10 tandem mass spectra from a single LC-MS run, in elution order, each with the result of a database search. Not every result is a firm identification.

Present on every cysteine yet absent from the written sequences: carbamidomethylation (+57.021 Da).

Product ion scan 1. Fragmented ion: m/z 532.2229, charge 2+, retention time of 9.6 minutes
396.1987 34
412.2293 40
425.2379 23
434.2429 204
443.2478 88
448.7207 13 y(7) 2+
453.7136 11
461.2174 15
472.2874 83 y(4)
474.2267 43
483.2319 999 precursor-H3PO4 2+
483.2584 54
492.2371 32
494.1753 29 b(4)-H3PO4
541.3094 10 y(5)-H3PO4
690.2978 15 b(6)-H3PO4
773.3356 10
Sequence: S[Phospho]RTS[Phospho]PVTR (90%)
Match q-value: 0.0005

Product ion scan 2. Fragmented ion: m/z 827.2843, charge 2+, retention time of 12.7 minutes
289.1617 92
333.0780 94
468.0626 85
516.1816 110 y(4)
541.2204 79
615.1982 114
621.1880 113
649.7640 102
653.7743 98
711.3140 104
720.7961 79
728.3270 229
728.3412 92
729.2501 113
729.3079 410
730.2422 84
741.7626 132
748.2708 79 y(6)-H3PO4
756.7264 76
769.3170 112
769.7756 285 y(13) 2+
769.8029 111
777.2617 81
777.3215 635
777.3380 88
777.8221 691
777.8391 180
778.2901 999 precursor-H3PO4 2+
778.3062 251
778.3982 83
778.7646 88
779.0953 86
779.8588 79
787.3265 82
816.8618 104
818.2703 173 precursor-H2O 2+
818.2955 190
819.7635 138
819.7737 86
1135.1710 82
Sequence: DGYGGSRDS[Phospho]YSSS[Phospho]R (5%) / DGYGGSRDS[Phospho]YSS[Phospho]SR (5%) / DGYGGSRDS[Phospho]YS[Phospho]SSR (5%) / DGYGGSRDSY[Phospho]SSS[Phospho]R (5%)
These differ only in where the modification sits.

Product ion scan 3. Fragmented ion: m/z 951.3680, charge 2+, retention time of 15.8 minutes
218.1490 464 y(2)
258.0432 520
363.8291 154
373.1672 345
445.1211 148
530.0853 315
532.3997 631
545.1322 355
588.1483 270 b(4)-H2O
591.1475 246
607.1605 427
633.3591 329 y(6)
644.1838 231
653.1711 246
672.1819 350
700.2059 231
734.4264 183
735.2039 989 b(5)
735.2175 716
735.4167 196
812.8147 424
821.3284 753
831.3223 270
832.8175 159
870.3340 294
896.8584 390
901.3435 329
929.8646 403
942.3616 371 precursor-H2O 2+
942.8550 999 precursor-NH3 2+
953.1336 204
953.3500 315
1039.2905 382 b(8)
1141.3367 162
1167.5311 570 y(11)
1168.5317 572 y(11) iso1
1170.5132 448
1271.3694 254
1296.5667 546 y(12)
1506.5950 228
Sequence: TCTY[Phospho]EGCSETTSQVAK (90%)

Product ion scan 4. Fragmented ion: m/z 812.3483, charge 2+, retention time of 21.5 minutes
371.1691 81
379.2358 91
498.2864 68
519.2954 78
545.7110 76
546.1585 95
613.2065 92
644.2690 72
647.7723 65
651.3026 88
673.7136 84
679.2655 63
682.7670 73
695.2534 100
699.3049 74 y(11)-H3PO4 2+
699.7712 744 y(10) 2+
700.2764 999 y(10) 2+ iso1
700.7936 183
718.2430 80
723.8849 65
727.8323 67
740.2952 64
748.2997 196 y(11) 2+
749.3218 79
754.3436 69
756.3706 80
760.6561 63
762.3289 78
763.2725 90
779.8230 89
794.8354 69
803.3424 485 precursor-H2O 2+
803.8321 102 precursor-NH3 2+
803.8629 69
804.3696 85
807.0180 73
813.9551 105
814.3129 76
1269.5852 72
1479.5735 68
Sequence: KPHIY[Phospho]YGS[Phospho]LEEK (30%) / KPHIYY[Phospho]GS[Phospho]LEEK (15%) / KPHIY[Phospho]Y[Phospho]GSLEEK (10%)
These differ only in where the modification sits.

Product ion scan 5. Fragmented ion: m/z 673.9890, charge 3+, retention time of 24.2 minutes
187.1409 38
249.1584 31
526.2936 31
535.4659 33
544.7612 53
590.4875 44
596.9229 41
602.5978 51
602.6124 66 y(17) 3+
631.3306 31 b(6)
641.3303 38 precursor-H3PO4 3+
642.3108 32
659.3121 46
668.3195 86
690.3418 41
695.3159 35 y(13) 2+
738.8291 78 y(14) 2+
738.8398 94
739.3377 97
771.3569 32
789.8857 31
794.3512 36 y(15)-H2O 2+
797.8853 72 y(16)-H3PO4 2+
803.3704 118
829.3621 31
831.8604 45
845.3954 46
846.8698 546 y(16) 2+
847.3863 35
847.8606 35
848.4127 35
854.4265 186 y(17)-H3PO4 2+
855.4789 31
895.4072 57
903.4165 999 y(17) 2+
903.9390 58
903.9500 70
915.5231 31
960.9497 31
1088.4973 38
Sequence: TLLSESSSQSSKS[Phospho]PSLSSK (25%) / TLLSESSSQSSKSPS[Phospho]LSSK (10%) / TLLSESSSQSSKSPSLS[Phospho]SK (10%) / TLLSESSSQSSKSPSLSS[Phospho]K (10%)
These differ only in where the modification sits.

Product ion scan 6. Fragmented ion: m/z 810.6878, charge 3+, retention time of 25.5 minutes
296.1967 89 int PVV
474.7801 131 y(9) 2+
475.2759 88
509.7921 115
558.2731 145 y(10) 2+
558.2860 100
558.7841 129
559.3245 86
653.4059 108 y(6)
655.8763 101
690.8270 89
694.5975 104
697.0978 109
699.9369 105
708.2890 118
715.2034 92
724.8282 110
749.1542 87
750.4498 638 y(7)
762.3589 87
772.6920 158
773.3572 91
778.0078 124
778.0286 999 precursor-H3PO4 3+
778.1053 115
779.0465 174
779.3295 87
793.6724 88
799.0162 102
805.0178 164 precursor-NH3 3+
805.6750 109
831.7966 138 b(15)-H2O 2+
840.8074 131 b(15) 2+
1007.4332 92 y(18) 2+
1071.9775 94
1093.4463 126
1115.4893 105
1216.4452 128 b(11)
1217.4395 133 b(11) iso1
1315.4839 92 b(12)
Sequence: SNSQSDSHDEEVS[Phospho]PTPPNPVVK (85%)
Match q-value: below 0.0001

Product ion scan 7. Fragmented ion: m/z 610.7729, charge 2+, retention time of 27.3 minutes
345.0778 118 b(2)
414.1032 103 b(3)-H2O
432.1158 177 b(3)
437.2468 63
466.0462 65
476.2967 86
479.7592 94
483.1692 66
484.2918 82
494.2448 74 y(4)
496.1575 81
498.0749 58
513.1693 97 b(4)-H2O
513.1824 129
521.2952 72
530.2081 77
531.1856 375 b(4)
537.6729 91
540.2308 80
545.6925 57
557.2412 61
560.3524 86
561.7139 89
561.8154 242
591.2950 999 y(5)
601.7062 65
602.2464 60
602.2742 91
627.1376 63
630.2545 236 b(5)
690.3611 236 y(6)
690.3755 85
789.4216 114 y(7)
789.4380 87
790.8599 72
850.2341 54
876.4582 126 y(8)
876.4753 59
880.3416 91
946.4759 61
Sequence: TY[Phospho]SVVPMTSR (99%)
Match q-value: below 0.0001

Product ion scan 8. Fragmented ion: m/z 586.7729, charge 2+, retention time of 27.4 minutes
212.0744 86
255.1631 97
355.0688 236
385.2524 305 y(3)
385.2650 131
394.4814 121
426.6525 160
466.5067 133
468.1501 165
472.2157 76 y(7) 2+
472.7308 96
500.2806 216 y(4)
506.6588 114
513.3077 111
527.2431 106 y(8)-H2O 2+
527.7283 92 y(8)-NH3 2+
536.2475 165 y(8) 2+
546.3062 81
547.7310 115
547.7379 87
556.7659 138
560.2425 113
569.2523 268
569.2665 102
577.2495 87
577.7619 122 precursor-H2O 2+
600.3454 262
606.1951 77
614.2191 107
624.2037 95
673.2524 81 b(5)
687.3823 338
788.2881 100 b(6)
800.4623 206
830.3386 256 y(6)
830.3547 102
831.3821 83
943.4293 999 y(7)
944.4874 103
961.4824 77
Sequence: TQIY[Phospho]SDPLR (99%)
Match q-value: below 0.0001

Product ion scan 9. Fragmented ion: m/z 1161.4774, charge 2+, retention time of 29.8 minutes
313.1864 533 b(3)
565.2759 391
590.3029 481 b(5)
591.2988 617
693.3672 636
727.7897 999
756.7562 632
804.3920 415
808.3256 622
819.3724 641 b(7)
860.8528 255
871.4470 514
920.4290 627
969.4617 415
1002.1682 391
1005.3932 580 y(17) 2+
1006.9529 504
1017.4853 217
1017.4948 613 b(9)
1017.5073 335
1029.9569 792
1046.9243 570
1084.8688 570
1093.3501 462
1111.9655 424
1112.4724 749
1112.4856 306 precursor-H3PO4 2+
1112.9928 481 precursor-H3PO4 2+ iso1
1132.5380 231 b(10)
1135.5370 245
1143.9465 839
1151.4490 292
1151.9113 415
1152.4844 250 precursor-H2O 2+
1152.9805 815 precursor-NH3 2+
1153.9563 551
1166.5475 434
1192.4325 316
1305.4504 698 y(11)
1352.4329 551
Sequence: NVVNYDNVVDTGSET[Phospho]DEEDK (50%) / NVVNYDNVVDTGS[Phospho]ETDEEDK (35%)
These differ only in where the modification sits.

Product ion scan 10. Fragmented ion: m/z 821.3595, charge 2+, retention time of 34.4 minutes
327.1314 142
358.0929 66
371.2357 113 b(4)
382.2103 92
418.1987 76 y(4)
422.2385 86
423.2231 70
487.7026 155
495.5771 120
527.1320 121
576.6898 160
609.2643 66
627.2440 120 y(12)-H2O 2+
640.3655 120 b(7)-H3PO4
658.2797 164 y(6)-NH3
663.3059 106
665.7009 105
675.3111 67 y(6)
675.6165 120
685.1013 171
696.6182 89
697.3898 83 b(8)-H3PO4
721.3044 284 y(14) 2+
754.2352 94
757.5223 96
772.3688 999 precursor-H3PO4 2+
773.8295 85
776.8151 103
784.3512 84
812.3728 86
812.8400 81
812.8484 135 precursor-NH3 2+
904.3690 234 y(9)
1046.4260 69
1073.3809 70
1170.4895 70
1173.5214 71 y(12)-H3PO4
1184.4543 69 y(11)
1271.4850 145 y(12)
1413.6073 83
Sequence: SLGLSLS[Phospho]GGDQEDAGR (85%)
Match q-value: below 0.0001

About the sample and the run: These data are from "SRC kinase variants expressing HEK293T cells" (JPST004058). The sample is from Homo sapiens. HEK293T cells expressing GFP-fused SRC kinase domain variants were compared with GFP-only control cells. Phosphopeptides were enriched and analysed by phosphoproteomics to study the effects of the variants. Sample details: strain: HEK293T; material: cell lysate; extract: TiO2 phosphopeptide enrichment. The digestion used trypsin.